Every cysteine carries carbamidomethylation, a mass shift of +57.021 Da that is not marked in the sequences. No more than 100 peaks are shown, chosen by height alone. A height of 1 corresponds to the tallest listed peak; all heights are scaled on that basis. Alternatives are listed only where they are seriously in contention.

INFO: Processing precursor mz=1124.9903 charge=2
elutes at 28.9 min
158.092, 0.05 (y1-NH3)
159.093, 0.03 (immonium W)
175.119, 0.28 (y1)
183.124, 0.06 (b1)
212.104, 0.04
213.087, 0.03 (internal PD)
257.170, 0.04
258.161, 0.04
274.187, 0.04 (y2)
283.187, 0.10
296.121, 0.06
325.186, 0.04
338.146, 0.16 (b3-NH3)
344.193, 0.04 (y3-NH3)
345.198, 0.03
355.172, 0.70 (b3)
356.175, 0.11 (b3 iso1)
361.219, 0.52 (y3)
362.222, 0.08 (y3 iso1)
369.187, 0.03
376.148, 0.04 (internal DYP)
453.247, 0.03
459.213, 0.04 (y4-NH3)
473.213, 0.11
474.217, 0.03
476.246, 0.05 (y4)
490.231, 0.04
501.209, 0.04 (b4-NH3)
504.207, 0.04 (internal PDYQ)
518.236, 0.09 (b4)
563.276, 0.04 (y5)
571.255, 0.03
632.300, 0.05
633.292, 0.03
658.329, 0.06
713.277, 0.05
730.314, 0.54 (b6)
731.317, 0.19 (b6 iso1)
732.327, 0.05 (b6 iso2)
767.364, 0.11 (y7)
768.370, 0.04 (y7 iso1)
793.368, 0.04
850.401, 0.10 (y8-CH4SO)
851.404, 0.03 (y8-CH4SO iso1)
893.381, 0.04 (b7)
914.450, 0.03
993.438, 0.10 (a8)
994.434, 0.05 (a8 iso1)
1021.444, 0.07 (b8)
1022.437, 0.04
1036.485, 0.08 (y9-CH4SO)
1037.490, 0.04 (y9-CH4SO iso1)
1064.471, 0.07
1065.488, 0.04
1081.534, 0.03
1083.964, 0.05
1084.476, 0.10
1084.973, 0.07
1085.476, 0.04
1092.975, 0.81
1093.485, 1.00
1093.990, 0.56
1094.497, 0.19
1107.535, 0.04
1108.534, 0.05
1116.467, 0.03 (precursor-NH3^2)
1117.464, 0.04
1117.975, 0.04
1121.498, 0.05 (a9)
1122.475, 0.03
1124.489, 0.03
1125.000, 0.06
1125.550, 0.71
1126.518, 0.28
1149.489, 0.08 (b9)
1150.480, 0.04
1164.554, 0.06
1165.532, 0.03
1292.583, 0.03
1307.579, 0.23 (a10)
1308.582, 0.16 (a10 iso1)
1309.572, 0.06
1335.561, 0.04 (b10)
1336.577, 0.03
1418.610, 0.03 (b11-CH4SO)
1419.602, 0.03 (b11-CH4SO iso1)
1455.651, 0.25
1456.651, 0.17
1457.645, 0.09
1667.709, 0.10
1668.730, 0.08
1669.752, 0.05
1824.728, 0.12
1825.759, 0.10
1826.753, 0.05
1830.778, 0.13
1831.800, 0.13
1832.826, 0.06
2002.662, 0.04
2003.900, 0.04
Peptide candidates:
- [Delta:H(2)C(2)]-RGDYPDYQQWM[Oxidation]GFSDSVR (0.85)
Mods: an acetaldehyde adduct on the N-terminus and oxidation on M11
Theoretical neutral mass: 2247.9644 Da
Mass error: +0.7 ppm
Explained intensity: 40%
Bond coverage: 14 of 17
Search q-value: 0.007
Observed mass: 2247.966 Da
Order not shown by the fragments: G2-D3, P5-D6, G12-F13

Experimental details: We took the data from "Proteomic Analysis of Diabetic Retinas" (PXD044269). Taxonomy: Mus musculus. Sample details: strain: C57BL/6J; material: retina; extract: global proteome (no glycan enrichment). Proteins were proteolysed with trypsin. Mass spectrometer LTQ Orbitrap Velos, fragmentation HCD.